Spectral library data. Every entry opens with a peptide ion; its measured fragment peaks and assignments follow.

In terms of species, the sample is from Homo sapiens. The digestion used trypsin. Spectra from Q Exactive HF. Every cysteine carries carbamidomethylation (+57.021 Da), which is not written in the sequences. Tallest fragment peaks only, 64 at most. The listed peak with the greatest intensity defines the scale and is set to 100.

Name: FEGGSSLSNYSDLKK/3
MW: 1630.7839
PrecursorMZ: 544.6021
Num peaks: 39
110.071 6
120.081 100 immonium F
129.102 58 y1-H2O
130.086 9 y1-NH3
136.076 27 immonium Y
147.113 8 y1
175.119 15
180.079 4
186.091 6
187.071 7 int. EG
187.144 5
199.181 6
202.082 6 int. SN
212.658 4
218.654 4
227.176 6
240.711 4
242.185 5 int. LK
249.123 47 a2
267.181 7
277.117 8 b2
300.154 6
356.190 4
388.289 4 y3
453.793 4
464.302 4
573.326 6 y5-NH3
590.351 15 y5
621.285 5
658.379 8
678.635 4
748.341 5
753.408 9 y6
784.480 5
846.466 6
848.433 19
861.413 5
867.457 9 y7
954.493 28 y8
Confidence in the match: high